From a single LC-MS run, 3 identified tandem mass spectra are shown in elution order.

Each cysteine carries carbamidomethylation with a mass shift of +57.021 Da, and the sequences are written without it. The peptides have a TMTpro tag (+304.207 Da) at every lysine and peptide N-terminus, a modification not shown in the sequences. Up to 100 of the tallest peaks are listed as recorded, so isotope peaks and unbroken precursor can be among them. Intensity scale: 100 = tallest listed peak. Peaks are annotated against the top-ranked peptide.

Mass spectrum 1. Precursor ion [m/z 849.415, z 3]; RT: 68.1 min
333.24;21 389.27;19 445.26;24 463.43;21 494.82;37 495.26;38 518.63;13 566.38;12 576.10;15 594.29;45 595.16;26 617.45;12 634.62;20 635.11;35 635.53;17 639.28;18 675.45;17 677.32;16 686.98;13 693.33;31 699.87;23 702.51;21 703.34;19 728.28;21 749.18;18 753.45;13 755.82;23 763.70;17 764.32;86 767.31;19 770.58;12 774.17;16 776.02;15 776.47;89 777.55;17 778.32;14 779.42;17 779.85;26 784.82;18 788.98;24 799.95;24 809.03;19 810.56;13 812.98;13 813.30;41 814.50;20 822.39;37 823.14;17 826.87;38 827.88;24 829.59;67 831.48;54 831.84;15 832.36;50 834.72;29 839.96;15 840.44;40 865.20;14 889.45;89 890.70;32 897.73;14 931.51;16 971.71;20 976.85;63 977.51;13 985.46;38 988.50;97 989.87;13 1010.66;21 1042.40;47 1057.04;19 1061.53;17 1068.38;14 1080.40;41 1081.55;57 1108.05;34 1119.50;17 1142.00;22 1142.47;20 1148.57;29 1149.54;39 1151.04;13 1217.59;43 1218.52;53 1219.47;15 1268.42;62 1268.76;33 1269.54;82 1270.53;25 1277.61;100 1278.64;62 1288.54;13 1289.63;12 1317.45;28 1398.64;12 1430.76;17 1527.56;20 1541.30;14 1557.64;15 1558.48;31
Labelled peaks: 333.24 = y3 +SAR; 594.29 = y5 +CT; 693.33 = y6 +V; 822.39 = y7 +E; 985.46 = y8 +Y; 1042.40 = y9 +G; 1268.42 = y11 +PE; 635.11 = y11 2+; 1557.64 = y13 +CE; 779.42 = y13 2+; 677.32 = b4; 776.47 = b5 +V; 889.45 = b6 +I; 988.50 = b7 +V; 1148.57 = b8 +C; 1277.61 = b9 +E; 976.85 = b15 2+; 576.10 = y5-H2O; 777.55 = b5 isotope; 1278.64 = b9 isotope
Interpretation: TVDGVIVCEPEGYEVCTSAR with an M+1 precursor
Assignment confidence: secure
Elemental formula: C101[13C]7H174N26[15N]2O38S2

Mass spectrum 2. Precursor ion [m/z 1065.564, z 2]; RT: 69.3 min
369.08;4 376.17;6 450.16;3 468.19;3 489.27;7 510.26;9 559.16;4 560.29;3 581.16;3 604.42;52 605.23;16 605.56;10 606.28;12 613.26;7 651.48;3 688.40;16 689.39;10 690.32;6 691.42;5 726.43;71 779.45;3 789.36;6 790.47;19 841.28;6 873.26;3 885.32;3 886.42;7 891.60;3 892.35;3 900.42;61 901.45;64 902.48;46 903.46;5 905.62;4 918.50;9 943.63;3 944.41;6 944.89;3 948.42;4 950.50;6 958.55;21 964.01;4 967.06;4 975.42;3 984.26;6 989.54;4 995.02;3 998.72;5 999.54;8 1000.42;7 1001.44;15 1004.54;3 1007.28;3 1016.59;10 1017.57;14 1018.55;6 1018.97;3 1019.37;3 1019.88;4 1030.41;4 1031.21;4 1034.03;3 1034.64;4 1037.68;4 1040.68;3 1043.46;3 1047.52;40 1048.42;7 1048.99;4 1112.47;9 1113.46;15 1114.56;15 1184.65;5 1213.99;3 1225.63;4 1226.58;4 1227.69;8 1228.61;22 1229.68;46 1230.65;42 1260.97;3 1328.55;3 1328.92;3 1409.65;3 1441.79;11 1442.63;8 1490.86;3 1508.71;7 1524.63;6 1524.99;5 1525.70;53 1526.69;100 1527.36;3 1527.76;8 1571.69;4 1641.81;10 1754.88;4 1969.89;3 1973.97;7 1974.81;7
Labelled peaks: 559.16 = y5; 688.40 = y6 +E; 900.42 = y8 +PD; 1112.47 = y10 +PD; 1225.63 = y11 +L; 613.26 = y11 2+; 376.17 = b1 +A; 489.27 = b2 +I; 604.42 = b3 +D; 903.46 = b6 +PTT; 1016.59 = b7 +L; 1113.46 = b8 +P; 1228.61 = b9 +D; 1409.65 = y13-H2O; 605.23 = b3 isotope; 1226.58 = y11 isotope
Interpretation: AIDPTTLPDPDEGVVER with an M+2 precursor
Assignment confidence: secure
Elemental formula: C86[13C]7H151N21[15N]2O33

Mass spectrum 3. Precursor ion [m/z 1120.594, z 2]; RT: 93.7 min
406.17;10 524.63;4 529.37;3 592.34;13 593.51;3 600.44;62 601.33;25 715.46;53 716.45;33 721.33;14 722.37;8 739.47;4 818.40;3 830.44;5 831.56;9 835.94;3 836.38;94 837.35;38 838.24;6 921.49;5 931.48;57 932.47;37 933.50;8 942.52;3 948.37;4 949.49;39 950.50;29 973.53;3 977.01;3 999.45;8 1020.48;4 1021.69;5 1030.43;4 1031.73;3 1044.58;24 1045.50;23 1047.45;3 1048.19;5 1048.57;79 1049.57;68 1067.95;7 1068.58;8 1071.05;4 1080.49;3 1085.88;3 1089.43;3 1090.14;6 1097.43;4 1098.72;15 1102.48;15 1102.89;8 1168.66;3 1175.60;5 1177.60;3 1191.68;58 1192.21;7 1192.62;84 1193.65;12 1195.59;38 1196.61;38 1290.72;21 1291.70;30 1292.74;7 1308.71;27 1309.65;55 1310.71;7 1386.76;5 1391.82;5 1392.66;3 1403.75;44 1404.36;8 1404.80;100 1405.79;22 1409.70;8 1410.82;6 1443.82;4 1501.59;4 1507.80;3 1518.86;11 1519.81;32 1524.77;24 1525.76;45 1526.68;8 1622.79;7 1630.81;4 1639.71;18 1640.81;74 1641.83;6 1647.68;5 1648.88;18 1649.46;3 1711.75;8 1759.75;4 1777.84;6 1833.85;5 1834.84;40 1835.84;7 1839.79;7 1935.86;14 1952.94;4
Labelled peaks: 529.37 = y4; 600.44 = y5 +A; 715.46 = y6 +D; 830.44 = y7 +D; 931.48 = y8 +T; 1044.58 = y9 +I; 1191.68 = y10 +F; 1290.72 = y11 +V; 1403.75 = y12 +L; 1518.86 = y13 +D; 1833.85 = y16 +GEE; 406.17 = b1 +T; 592.34 = b3 +GE; 721.33 = b4 +E; 836.38 = b5 +D; 949.49 = b6 +L; 1048.57 = b7 +V; 1195.59 = b8 +F; 1308.71 = b9 +I; 1409.70 = b10 +T; 1524.77 = b11 +D; 1639.71 = b12 +D; 1386.76 = y12-NH3; 1630.81 = y14-NH3; 818.40 = b5-H2O; 1177.60 = b8-H2O; 1291.70 = b9-NH3; 1391.82 = b10-H2O; 1507.80 = b11-NH3; 1622.79 = b12-NH3; 921.49 = a6; 1020.48 = a7; 593.51 = b3 isotope; 601.33 = y5 isotope; 722.37 = b4 isotope; 837.35 = b5 isotope; 932.47 = y8 isotope; 950.50 = b6 isotope; 1292.74 = b9-NH3 isotope; 1392.66 = b10-H2O isotope; 1410.82 = b10 isotope
Interpretation: TGEEDLVFITDDAQLLR with an M+1 precursor
Assignment confidence: probable
Next best: TGEEDLVFITDDAQ(deam)LLR [outside chance]
The 1 Da shift has two readings: isotope or deamidation.
Elemental formula: C92[13C]7H160N22[15N]2O34

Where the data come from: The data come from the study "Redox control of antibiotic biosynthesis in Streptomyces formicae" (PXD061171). The sample was prepared from Streptomyces formicae. Conditions of this sample: material: whole-cell biomass; medium: SFM agar; time: 5 days growth. The proteins had been digested by trypsin. Setup: Orbitrap Eclipse, CID. Fragment tolerance: 0.5 m/z.